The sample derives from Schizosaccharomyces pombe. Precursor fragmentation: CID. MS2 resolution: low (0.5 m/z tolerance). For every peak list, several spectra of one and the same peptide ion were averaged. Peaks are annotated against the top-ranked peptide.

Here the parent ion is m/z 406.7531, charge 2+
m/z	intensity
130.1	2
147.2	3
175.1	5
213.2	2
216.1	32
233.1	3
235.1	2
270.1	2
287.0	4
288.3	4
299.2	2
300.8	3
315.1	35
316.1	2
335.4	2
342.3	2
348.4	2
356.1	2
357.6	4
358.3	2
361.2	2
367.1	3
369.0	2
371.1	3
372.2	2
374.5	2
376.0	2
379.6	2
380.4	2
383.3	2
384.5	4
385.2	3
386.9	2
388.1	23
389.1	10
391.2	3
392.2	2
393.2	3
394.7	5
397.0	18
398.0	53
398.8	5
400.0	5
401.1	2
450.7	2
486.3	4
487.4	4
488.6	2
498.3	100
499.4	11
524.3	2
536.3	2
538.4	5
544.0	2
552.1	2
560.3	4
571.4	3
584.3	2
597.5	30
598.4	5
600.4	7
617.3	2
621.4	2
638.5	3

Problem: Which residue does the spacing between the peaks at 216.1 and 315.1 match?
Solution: Spacing 99.0 -> valine (V), residue mass 99.1.

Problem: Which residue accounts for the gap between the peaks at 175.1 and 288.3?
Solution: That is a gap of 113.2, so it matches leucine or isoleucine (L/I) (residue mass 113.1).

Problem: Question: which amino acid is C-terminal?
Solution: It is arginine (R).

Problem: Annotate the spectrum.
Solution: 498.3 is y4, 398.0 is p-H2O++, 315.1 is b3, 216.1 is b2, 597.5 is y5, 499.4 is y4 isotope, 175.1 is y1, 598.4 is y5 isotope, 288.3 is y2, 621.4 is b6-NH3

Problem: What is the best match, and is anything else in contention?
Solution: TNVPIIR (confidence 0.99)